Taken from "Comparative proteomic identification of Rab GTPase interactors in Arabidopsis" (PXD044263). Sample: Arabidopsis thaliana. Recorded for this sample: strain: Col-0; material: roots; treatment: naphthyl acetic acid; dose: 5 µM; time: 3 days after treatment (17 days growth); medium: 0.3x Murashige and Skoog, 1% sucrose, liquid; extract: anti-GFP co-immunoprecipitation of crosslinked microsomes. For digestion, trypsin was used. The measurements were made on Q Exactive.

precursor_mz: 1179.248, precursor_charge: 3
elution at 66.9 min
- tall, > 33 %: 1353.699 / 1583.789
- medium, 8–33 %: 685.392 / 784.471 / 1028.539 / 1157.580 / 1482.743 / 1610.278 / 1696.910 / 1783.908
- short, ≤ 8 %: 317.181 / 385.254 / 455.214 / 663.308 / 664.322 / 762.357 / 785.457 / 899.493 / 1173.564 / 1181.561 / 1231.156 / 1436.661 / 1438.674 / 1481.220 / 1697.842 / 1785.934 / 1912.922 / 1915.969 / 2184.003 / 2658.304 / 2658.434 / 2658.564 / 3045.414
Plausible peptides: {"TSKPYSTVDETATNKESITEPVEEDVATQPIR": 0.90}
Calculated mass: 3534.7213 Da
Intensity explained: 83%
From protein: Protein FATTY ACID EXPORT 1, chloroplastic (FAX1, Q93V66)
Taxon: Arabidopsis thaliana
Neutral mass: 3534.722 Da
Order taken from the database: T1-K3, P4-S6, T7-K15, S17-I18, P21-V22, A27-Q29, P30-R32
Explained peaks: b3 at 317.181; y3 at 385.254; internal-EPVE at 455.214; b6 at 664.322; y6 at 685.392; y7 at 784.471; y8 at 899.493; y9 at 1028.539; y10 at 1157.580; prec-NH3+++ at 1173.564; b22-NH3++ at 1181.561; y12 at 1353.699; y13 at 1482.743; y14 at 1583.789; y29++ at 1610.278; y16 at 1783.908; y17 at 1912.922